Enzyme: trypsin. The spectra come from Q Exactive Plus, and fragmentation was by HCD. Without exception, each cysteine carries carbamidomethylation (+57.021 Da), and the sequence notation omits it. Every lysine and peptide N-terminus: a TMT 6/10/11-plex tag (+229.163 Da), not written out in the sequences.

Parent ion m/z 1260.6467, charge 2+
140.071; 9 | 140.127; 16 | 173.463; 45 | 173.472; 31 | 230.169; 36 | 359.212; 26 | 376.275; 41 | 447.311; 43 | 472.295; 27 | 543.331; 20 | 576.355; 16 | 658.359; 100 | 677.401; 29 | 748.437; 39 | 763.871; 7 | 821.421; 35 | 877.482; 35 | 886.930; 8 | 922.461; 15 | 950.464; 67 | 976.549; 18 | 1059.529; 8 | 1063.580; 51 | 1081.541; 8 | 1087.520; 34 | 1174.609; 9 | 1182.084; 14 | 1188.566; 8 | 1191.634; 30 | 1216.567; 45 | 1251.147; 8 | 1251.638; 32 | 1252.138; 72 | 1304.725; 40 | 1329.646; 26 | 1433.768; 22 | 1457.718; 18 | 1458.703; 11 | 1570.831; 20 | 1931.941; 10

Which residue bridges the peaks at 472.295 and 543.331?
Between the peaks lies a gap of 71.036, matching alanine (A), for which the residue mass is 71.037.

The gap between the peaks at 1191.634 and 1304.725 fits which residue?
For a gap of 113.091, the match is leucine or isoleucine (L/I), with residue mass 113.084.

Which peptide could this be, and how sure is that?
ELADYEHELQSVEATEAK
Assignment confidence: almost certain
Other candidates: nothing close

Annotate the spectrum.
376.275 y1, 447.311 y2, 576.355 y3, 677.401 y4, 748.437 y5, 877.482 y6, 976.549 y7, 1063.580 y8, 1191.634 y9, 1304.725 y10, 1433.768 y11, 1570.831 y12, 1081.541 y17++, 359.212 b1, 472.295 b2, 543.331 b3, 658.359 b4, 821.421 b5, 950.464 b6, 1087.520 b7, 1216.567 b8, 1329.646 b9, 1457.718 b10, 886.930 b13++, 1174.609 y9-NH3, 763.871 b11-H2O++, 1059.529 a7, 1188.566 a8, 1251.638 prec-H2O++, 1252.138 prec-NH3++, 230.169 whole tag

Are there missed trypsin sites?
Zero.